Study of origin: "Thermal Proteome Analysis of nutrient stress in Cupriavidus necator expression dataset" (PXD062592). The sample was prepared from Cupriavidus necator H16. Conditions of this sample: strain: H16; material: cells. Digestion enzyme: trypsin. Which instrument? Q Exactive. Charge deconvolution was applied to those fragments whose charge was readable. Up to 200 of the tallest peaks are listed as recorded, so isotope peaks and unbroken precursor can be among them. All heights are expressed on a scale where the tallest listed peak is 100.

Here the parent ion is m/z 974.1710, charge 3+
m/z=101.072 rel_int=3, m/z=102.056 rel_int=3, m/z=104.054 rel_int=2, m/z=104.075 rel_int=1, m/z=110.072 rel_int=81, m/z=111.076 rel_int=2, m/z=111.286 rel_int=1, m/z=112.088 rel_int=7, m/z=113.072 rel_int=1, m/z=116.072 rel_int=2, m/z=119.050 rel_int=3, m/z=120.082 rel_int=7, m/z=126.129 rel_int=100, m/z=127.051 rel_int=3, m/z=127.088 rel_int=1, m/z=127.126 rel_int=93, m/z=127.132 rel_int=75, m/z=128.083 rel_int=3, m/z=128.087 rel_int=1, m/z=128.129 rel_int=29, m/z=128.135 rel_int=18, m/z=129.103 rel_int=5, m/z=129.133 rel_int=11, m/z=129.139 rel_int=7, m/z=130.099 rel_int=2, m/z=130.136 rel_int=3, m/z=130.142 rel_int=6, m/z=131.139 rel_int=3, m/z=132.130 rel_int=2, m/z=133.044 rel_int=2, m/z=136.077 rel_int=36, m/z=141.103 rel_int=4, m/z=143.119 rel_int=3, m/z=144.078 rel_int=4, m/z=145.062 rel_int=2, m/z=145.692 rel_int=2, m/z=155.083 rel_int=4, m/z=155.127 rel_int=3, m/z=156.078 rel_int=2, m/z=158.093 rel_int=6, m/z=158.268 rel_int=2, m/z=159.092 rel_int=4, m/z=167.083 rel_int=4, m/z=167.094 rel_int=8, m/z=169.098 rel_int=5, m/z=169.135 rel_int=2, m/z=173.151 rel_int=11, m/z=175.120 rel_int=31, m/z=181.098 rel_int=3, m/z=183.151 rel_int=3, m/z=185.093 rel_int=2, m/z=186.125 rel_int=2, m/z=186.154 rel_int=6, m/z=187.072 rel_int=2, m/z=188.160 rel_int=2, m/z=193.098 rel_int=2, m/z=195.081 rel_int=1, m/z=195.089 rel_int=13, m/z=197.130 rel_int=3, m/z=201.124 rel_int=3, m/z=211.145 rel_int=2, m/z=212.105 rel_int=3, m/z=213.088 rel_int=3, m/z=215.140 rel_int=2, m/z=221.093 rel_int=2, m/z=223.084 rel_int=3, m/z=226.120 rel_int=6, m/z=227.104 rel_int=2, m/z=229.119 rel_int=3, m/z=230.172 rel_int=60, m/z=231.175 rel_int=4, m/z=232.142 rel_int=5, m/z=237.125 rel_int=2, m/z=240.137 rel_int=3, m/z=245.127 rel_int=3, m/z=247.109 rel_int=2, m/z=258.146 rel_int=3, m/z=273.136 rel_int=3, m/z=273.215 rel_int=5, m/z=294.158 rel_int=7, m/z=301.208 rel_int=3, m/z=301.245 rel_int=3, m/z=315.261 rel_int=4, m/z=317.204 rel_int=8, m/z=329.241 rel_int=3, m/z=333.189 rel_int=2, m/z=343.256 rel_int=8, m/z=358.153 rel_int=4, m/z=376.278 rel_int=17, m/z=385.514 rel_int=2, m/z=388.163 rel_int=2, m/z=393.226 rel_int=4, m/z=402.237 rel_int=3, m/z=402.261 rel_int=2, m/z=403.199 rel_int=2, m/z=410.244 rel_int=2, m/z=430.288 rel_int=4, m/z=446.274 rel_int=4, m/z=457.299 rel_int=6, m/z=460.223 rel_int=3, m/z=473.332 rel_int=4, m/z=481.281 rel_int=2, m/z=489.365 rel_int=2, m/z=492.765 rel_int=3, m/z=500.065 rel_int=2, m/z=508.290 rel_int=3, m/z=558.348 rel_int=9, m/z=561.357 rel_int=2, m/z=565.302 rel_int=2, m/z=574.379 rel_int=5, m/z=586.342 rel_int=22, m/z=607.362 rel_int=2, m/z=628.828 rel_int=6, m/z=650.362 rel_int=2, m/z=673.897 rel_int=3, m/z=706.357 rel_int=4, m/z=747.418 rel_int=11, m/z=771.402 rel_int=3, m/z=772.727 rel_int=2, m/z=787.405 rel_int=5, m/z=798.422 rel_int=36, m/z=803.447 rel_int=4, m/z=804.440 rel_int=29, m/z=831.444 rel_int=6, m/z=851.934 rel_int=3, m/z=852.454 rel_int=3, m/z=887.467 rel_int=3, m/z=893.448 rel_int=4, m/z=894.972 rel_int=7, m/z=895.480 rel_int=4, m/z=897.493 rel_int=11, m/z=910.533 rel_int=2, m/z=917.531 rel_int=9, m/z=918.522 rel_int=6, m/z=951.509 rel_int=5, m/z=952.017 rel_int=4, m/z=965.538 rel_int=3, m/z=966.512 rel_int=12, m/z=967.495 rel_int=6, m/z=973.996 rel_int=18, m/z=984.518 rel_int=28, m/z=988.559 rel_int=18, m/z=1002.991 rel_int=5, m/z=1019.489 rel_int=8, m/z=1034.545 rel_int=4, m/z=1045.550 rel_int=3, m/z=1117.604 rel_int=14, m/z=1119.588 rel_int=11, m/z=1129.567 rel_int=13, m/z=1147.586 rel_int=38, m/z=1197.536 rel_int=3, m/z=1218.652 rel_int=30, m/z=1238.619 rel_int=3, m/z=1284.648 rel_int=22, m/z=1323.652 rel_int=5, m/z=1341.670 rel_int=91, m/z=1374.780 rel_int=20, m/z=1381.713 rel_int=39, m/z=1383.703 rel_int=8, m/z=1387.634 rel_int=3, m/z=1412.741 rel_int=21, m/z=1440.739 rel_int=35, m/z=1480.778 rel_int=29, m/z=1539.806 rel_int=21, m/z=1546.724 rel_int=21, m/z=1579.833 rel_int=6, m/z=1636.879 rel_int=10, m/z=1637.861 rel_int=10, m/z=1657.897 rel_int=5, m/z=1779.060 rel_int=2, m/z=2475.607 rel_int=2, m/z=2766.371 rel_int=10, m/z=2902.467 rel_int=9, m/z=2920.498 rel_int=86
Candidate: (tmt)-LNEPDVSYHGVVYTEALGPAAYIGR (0.99)
Formula: C130[13C]4H203N32[15N]O40
Calculated mass: 2919.4970 Da
Bonds covered: 21 of 24
Protein: Aminotransferase class I/II-fold pyridoxal phosphate-dependent enzyme (metY2, Q0JZ13)
Residues: 235-259
Protein's organism: Cupriavidus necator
Measured neutral mass: 2919.491 Da
Order not shown by the fragments: P4-D5, Y22-I23
Peaks accounted for: 175.12: y1; 232.14: y2; 508.29: y4; 650.36: y6; 747.42: y7; 804.44: y8; 917.53: y9; 988.56: y10; 1117.60: y11; 1218.65: y12; 1381.71: y13; 1480.78: y14; 1636.88: y16; 887.47: y17(2+); 343.26: b1; 457.30: b2; 586.34: b3; 798.42: b5; 897.49: b6; 984.52: b7; 1147.59: b8; 1284.65: b9; 1341.67: b10; 1440.74: b11; 1539.81: b12; 851.93: b13(2+); 158.09: y1-NH3; 787.41: y8-NH3; 966.51: b7-H2O; 967.50: b7-NH3; 1129.57: b8-H2O; 1323.65: b10-H2O; 315.26: a1; 558.35: a3; 1119.59: a8; 1412.74: a11; 2920.50: precursor; 127.09: int GP-CO; 141.10: int PA-CO; 155.08: int GP; 167.09: int HG-CO; 169.10: int PA; 185.09: int PD-CO; 195.09: int HG; 213.09: int PD; 226.12: int GPA; 227.10: int EP; 240.14: int PAA; 294.16: int HGV; 358.15: int YHG; 388.16: int SYH; 393.23: int HGVV; 403.20: int PAAY; 102.06: Imm-E; 110.07: Imm-H; 112.09: Imm-R-NH3; 136.08: Imm-Y; 230.17: whole tag; 126.13: reporter ion; 127.13: reporter ion; 127.13: reporter ion; 128.13: reporter ion; 128.14: reporter ion; 129.13: reporter ion; 129.14: reporter ion; 130.14: reporter ion; 130.14: reporter ion; 131.14: reporter ion; 111.08: Imm-H M+1; 231.18: whole tag M+1